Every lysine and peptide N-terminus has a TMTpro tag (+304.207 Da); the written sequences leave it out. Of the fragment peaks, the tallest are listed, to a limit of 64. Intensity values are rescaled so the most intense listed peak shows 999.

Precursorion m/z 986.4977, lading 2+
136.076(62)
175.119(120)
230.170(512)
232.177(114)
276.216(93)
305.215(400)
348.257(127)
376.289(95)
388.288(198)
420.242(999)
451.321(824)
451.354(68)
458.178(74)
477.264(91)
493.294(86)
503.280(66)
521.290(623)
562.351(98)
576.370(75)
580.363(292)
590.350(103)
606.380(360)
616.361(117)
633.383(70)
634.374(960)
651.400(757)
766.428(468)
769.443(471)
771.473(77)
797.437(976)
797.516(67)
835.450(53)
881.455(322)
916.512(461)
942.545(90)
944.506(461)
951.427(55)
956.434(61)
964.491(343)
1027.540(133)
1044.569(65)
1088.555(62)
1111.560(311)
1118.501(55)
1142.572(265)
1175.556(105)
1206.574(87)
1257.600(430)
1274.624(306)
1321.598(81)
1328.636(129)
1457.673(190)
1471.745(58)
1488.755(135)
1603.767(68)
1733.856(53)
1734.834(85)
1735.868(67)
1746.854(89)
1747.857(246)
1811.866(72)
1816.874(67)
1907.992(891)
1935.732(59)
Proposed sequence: DTLYFM(+15.99)DDAEK
Conf.: almost certain
Theoretical neutral mass: 1970.9792 Da
Precursor mass error: +0.8 ppm
Bond coverage: 10 of 10
Source protein: Long-chain fatty acid transport protein 2 (Slc27a2, O35488)
Residues: 590-600
Taxon: Mus musculus
Observed mass: 1970.981 Da
Assignments:
420.242 b1+
797.437 b4+
634.374 b3+
451.321 y1+
651.400 y3+
521.290 b2+
769.443 a4+
766.428 y4+
916.512 a5+
944.506 b5+
1257.600 b8-CH4SO+
305.215 tag ion
606.380 a3+
964.491 y6-CH4SO+
881.455 y5+
1111.560 y7-CH4SO+
1274.624 y8-CH4SO+
580.363 y2+
1142.572 b7-CH4SO+
1457.673 b10-CH4SO+
1488.755 y10-CH4SO+
1027.540 b6-CH4SO+
1328.636 b9-CH4SO+
616.361 b3-H2O+
1175.556 y7+
562.351 y2-H2O+
1206.574 b7+
493.294 a2+
1321.598 b8+
458.178 internal-YFM(+15.99)
503.280 b2-H2O+
136.076 imm. Y

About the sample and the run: Organism of origin: Mus musculus. Sample conditions: strain: C57BL/6J; genotype: wild type; mixed in run: ages 6, 15, 24 and 30 months. The protein sample was treated with trypsin for digestion. Analysis was carried out on Orbitrap Fusion Lumos.